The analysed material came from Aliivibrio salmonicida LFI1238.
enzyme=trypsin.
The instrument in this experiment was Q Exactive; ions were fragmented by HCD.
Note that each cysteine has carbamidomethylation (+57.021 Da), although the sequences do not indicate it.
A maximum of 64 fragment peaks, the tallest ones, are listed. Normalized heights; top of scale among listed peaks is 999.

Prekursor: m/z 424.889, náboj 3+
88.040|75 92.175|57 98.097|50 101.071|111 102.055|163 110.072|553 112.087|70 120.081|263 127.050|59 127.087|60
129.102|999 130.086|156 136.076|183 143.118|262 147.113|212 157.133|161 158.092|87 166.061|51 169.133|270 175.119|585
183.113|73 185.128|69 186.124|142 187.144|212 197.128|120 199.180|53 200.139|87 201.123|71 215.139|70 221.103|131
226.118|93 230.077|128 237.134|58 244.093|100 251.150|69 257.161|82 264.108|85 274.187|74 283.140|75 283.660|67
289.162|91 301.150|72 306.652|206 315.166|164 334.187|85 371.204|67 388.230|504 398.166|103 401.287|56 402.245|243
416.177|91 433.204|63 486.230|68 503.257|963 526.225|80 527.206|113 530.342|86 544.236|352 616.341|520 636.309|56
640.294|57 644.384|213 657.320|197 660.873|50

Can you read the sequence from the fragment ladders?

With m/z 424.889 and charge 3+, the precursor has a neutral mass of 1271.645 Da.

Stepping through the y ions from the C-terminus, beginning from water plus a proton (19.018):
y1 175.119: +156.101 = R
y2 274.187: +99.068 = V
y3 388.230: +114.043 = N
y4 503.257: +115.027 = D
y5 616.341: +113.084 = L/I
What is left from the last y ion to MH+: 656.31 = a gap, not read here

Stepping through the b ions from the N-terminus, beginning from a proton (1.007):
b ion 301.150: +300.143 = a gap, not read here
b ion 416.177: +115.027 = D
b ion 544.236: +128.059 = Q
b ion 657.320: +113.084 = L/I

These steps get as far as [gap 300.143]DQLLDNVR, leaving the gaps open. Any L could be I.

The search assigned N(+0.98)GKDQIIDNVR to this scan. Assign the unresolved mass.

N(+0.98)GK weighs 300.143, for the gap of 300.143.
The peptide's calculated mass is 1271.647 Da.

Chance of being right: 95%
Annotated peaks: 88.040 a1, 101.071 immonium Q, 112.087 immonium R-NH3, 158.092 y1-NH3, 175.119 y1, 257.161 y2-NH3, 264.108 b5-NH3^2, 274.187 y2, 283.140 b3-H2O, 301.150 b3, 371.204 y3-NH3, 388.230 y3, 398.166 b4-H2O, 416.177 b4, 486.230 y4-NH3, 503.257 y4, 526.225 b5-H2O, 527.206 b5-NH3, 544.236 b5, 616.341 y5, 640.294 b6-NH3, 657.320 b6